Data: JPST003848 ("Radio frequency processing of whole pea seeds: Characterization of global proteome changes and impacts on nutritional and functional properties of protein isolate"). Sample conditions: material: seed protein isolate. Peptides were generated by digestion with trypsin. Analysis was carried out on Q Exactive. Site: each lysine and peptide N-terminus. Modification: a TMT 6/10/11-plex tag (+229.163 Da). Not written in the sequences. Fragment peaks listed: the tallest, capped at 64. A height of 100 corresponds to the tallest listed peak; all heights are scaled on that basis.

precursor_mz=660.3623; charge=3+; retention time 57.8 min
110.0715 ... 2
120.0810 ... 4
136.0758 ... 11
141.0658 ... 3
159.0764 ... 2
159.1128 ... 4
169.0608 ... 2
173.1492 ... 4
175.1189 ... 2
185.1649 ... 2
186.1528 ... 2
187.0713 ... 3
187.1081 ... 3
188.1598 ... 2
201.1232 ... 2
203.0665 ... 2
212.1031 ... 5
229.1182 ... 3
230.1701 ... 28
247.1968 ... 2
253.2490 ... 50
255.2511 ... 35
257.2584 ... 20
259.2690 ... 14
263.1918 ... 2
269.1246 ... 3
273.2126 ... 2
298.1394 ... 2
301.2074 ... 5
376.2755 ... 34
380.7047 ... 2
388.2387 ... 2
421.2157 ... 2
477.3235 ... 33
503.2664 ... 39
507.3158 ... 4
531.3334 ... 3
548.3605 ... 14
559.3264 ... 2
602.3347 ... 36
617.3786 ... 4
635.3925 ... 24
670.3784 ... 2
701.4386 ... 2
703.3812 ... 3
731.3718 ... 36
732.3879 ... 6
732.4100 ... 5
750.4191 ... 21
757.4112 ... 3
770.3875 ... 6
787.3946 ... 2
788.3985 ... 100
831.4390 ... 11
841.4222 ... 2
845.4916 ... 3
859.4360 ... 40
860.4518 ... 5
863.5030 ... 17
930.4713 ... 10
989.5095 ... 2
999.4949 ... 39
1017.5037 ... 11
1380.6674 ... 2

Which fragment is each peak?
y1 +K (376.2755); y2 +T (477.3235); y3 +A (548.3605); y4 +S (635.3925); y5 +D (750.4191); y6 +L (863.5030); b1 +A (301.2074); b2 +S (388.2387); b3 +D (503.2664); b4 +V (602.3347); b5 +E (731.3718); b6 +G (788.3985); b7 +A (859.4360); b8 +A (930.4713); b9 +S (1017.5037); y3-NH3 (531.3334); y4-H2O (617.3786); y5-H2O (732.4100); y6-H2O (845.4916); b6-H2O (770.3875); b7-H2O (841.4222); b9-H2O (999.4949); a1 (273.2126); a5 (703.3812); a7 (831.4390); a9 (989.5095); internal AS-H2O (141.0658); internal AS (159.0764); internal SV-CO (159.1128); internal EG-H2O (169.0608); internal EG (187.0713); internal SV (187.1081); internal VE-CO (201.1232); internal SD (203.0665); internal VE (229.1182); cleaved tag (230.1701)

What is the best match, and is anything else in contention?
ASDVEGAASVLDSATK
Certainty: firm, 99%
Not ruled out: nothing close

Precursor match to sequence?
+1.3 ppm, based on a calculated m/z of 660.3614.

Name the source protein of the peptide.
Signal recognition particle subunit SRP72 (KIW84_072006, A0A9D4VM97, Pisum sativum), residues 430 to 445.